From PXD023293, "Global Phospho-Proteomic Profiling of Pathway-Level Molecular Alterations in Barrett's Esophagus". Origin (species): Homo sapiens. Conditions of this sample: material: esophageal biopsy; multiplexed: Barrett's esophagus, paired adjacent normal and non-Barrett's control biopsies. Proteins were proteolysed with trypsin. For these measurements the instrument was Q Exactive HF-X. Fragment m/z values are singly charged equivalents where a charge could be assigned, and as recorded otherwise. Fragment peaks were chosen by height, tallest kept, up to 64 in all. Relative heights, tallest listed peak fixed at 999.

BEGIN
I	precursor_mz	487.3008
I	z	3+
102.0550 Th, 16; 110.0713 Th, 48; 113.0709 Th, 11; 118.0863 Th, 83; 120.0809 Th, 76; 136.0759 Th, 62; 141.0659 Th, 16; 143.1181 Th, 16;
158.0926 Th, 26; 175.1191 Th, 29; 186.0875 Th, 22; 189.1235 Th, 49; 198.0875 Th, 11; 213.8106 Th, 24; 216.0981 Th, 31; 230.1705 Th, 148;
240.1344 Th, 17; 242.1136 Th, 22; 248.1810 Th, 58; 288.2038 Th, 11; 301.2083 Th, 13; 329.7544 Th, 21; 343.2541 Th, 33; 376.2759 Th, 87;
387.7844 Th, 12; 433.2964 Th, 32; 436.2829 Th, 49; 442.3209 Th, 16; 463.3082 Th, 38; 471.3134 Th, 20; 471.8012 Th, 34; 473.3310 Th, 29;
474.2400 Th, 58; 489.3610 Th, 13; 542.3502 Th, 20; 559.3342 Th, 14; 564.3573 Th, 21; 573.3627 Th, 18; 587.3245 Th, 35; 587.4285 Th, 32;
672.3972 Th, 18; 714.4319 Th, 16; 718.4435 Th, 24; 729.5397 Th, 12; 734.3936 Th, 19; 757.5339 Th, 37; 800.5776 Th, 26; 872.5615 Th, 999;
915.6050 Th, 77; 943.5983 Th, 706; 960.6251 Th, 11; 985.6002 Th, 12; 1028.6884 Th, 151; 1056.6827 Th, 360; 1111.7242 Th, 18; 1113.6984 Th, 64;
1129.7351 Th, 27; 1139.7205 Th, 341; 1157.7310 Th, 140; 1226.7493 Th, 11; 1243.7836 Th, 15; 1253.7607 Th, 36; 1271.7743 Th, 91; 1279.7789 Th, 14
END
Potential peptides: {"[+229.1629]-K[+229.1629]VADALTNAV": "99%"}
PTMs: a TMT 6/10/11-plex tag on the N-terminus and a TMT 6/10/11-plex tag on K1
Share of listed intensity explained: 74%
Cleavages seen: 8 of 9
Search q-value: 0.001
Order not shown by the fragments: V2-A3
Matched peaks: y1+ = 118.0863 | int NA-CO = 158.0926 | int NA = 186.0875 | y2+ = 189.1235 | int TN-H2O = 198.0875 | int TN = 216.0981 | cleaved tag = 230.1705 | b1+ = 587.4285 | a3+ = 729.5397 | b3+ = 757.5339 | b4+ = 872.5615 | a5+ = 915.6050 | b5+ = 943.5983 | a6+ = 1028.6884 | b6+ = 1056.6827 | a7+ = 1129.7351 | b7-H2O+ = 1139.7205 | b7+ = 1157.7310 | a8+ = 1243.7836 | b8-H2O+ = 1253.7607 | b8+ = 1271.7743